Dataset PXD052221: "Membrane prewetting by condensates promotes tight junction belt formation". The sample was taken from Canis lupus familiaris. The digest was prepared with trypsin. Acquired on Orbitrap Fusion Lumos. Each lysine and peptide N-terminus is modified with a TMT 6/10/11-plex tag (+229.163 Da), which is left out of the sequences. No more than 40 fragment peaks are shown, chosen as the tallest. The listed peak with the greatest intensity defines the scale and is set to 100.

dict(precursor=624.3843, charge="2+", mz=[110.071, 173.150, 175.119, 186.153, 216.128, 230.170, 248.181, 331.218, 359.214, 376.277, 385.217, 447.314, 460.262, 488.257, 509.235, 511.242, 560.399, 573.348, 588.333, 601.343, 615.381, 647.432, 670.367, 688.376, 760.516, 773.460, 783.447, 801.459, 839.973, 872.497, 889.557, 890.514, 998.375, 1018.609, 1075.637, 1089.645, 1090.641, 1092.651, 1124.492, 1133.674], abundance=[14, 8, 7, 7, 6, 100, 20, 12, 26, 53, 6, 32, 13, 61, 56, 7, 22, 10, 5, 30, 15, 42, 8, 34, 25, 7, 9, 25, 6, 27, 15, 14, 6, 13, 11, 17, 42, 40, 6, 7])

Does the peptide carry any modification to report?
No, there is none to report.

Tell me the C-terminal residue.
The residue is lysine (K).

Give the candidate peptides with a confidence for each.
EEISLAK - very strong, 99%

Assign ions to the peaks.
230.17: whole tag, 331.22: a1, 359.21: b1, 376.28: y1, 447.31: y2, 460.26: a2, 488.26: b2, 560.40: y3, 573.35: a3, 601.34: b3, 615.38: p-H2O++, 647.43: y4, 670.37: b4-H2O, 688.38: b4, 760.52: y5, 773.46: a5, 783.45: b5-H2O, 801.46: b5, 872.50: b6, 889.56: y6

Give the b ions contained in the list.
b1, b2, b3, b4, b5 and b6.

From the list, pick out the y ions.
y1, y2, y3, y4, y5 and y6.

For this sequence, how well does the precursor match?
Theoretical m/z = 624.3842, thus error = +0.2 ppm.